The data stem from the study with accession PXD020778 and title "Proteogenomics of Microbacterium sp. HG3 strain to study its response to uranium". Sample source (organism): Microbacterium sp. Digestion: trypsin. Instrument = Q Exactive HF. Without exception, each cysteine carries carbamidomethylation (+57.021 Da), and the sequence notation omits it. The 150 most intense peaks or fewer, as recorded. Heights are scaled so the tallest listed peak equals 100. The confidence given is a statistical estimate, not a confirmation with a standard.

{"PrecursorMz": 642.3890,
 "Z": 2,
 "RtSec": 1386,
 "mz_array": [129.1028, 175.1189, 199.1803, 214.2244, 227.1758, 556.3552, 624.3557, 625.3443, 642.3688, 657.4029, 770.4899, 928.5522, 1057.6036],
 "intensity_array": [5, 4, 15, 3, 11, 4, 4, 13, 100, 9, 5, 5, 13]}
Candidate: ILESALTGKPVR
How sure: 50%
Alternatives: ILESAITGKPVR (50%)
The I/L forms fit the peaks equally well.
Fragment matches (first sequence):
175.1189 → y1
199.1803 → a2
227.1758 → b2
556.3552 → y5
657.4029 → y6
770.4899 → y7
928.5522 → y9
1057.6036 → y10